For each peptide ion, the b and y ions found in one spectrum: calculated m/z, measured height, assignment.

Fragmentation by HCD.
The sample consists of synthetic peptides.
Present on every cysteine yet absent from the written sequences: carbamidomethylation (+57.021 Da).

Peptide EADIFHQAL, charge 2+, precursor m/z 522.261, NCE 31
132.102 799 y1
201.087 230 b2
203.139 190 y2
316.114 220 b3
331.198 270 y3
468.257 749 y4
615.325 999 y5
728.409 220 y6
843.436 509 y7
912.421 80 b8
914.473 100 y8

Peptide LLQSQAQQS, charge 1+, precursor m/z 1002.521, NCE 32
227.175 529 b2
234.108 400 y2
355.234 999 b3
362.167 210 y3
433.204 160 y4
442.266 460 b4
561.263 80 y5
570.325 390 b5
641.362 739 b6
648.295 100 y6
769.420 290 b7
776.353 70 y7
897.479 110 b8

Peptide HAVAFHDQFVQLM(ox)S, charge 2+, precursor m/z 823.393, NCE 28
209.103 200 b2
253.085 320 y2
308.172 80 b3
366.169 220 y3
379.209 50 b4
389.685 10 b7(2+)
453.714 100 b8(2+)
494.228 80 y4
526.277 60 b5
527.249 280 b9(2+)
576.783 310 b10(2+)
593.296 30 y5
640.812 999 b11(2+)
663.336 60 b6
697.354 330 b12(2+)
770.872 150 b13(2+)
778.363 90 b7
868.423 10 y7
906.422 80 b8
1053.490 170 b9
1120.509 20 y9
1152.558 300 b10
1267.578 10 y10
1280.617 230 b11
1338.615 20 y11
1393.701 100 b12
1437.683 30 y12

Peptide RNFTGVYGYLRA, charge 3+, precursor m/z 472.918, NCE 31
246.156 40 y2
261.655 20 y4(2+)
271.151 30 b2
359.240 170 y3
371.698 50 y6(2+)
418.220 30 b3
519.267 40 b4
522.303 250 y4
576.289 799 b5
579.325 999 y5
675.357 599 b6
742.388 559 y6
838.421 20 b7
841.457 20 y7
895.442 30 b8
898.478 30 y8

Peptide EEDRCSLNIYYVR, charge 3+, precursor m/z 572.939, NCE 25
175.119 50 y1
259.092 20 b2
274.187 80 y2
300.661 70 y4(2+)
357.203 40 y5(2+)
389.145 30 b6(2+)
414.224 20 y6(2+)
437.251 579 y3
445.687 30 b7(2+)
470.766 10 y7(2+)
502.709 150 b8(2+)
559.251 80 b9(2+)
600.314 999 y4
672.348 10 y10(2+)
713.398 270 y5
729.862 90 y11(2+)
777.283 90 b6
794.383 20 y12(2+)
827.441 340 y6
890.367 100 b7
940.525 10 y7
1004.410 170 b8
1117.494 30 b9

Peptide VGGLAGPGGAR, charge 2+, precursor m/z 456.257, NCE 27
157.097 90 b2
175.119 30 y1
214.119 290 b3
229.130 40 y5(2+)
257.640 20 y6(2+)
293.159 20 y7(2+)
327.203 90 b4
349.701 20 y8(2+)
360.199 20 y4
378.212 20 y9(2+)
398.240 50 b5
406.722 20 y10(2+)
455.261 30 b6
457.252 310 y5
514.273 919 y6
585.310 999 y7
698.394 70 y8
755.416 200 y9
812.437 450 y10

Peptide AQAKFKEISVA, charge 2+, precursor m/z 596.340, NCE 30
189.123 300 y2
200.103 999 b2
271.140 300 b3
458.766 100 b8(2+)
496.792 100 y9(2+)
502.282 133 b9(2+)
551.816 500 b10(2+)
560.822 200 y10(2+)
646.377 100 y6
793.445 266 y7
803.441 100 b7
916.525 333 b8
992.578 333 y9
1003.557 200 b9

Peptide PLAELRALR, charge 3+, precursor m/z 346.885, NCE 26
175.119 30 y1
211.144 30 b2
282.181 10 b3
314.716 190 y5(2+)
359.240 20 y3
379.238 20 y6(2+)
411.224 20 b4
414.756 659 y7(2+)
471.298 999 y8(2+)

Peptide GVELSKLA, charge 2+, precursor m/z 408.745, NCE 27
157.097 739 b2
203.139 120 y2
286.140 300 b3
330.700 50 y6(2+)
331.234 210 y3
380.234 30 y7(2+)
399.224 60 b4
418.266 559 y4
486.256 70 b5
531.350 470 y5
614.351 40 b6
660.393 999 y6
727.435 80 b7

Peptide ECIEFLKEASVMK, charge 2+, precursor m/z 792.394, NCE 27
147.113 500 y1
278.153 500 y2
290.081 749 b2
403.165 250 b3
532.207 250 b4
535.291 250 y5
647.857 250 y11(2+)
664.333 500 y6
679.276 250 b5
727.873 500 y12(2+)
905.512 749 y8
1052.581 749 y9
1181.623 999 y10
1294.708 500 y11

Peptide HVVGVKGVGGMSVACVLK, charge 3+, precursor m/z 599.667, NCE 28
147.113 166 y1
237.135 728 b2
260.197 146 y2
336.203 104 b3
339.208 104 b7(2+)
359.265 42 y3
388.742 166 b8(2+)
393.224 62 b4
445.764 21 b10(2+)
492.293 250 b5
519.296 62 y4
554.800 83 b12(2+)
590.333 208 y5
620.388 62 b6
639.853 83 b14(2+)
653.354 187 y13(2+)
677.409 21 b7
689.401 104 y6
719.868 125 b15(2+)
731.399 166 y15(2+)
769.403 104 b16(2+)
776.433 250 y7
780.934 999 y16(2+)
830.468 375 y17(2+)
907.474 83 y8
964.495 125 y9
1021.517 437 y10
1120.585 62 y11
1177.607 166 y12

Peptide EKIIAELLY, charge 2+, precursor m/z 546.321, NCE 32
182.081 999 y1
295.165 400 y2
371.229 210 b3
484.313 150 b4
684.393 300 b6
797.477 579 b7
910.561 100 b8

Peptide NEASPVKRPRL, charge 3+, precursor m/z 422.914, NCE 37
244.093 140 b2
271.182 20 y4(2+)
315.130 20 b3
335.230 50 y5(2+)
384.764 80 y6(2+)
385.256 170 y3
433.290 799 y7(2+)
476.806 999 y8(2+)
512.325 989 y9(2+)
541.357 20 y4
576.846 200 y10(2+)
669.452 30 y5
768.520 10 y6
865.573 40 y7